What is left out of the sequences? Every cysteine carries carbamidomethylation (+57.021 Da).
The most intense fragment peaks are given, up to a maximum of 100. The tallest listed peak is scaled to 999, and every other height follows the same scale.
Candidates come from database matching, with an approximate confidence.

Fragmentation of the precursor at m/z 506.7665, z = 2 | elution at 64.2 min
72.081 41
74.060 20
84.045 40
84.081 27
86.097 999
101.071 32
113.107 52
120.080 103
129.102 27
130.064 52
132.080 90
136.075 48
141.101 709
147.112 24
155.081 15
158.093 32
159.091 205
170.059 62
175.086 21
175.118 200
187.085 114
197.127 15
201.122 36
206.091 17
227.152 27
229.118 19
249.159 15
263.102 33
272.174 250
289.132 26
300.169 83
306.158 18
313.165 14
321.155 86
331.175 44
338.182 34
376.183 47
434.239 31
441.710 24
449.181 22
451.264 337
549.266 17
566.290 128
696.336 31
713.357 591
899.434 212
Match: IWFDLYR
Probability: 0.99
Competing matches: none found
Molecular formula: C51H69N11O11 | Intensity explained: 70% | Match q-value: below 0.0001 | Protein: EndoU domain-containing protein (PTTT1_LOCUS37023, A0A8J9T8U9) | Residues: 99-105 | Measured neutral mass: 1011.518 Da | Order taken from the database: none
Ions assigned: 175.12 = y1, 338.18 = y2, 451.26 = y3, 566.29 = y4, 713.36 = y5, 899.43 = y6, 300.17 = b2, 158.09 = y1-NH3, 321.16 = y2-NH3, 434.24 = y3-NH3, 549.27 = y4-NH3, 696.34 = y5-NH3, 441.71 = y6-NH3++, 272.17 = a2, 201.12 = internal DL-CO, 229.12 = internal DL, 263.10 = internal FD, 376.18 = internal FDL, 449.18 = internal WFD, 86.10 = L/I immonium, 120.08 = F immonium, 136.08 = Y immonium, 159.09 = W immonium

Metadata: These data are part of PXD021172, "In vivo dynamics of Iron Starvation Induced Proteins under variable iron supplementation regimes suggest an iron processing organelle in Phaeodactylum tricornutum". Sample from Phaeodactylum tricornutum. Experimental condition: material: cells. Peptides were produced with trypsin as the protease. Data were collected on Q Exactive Plus.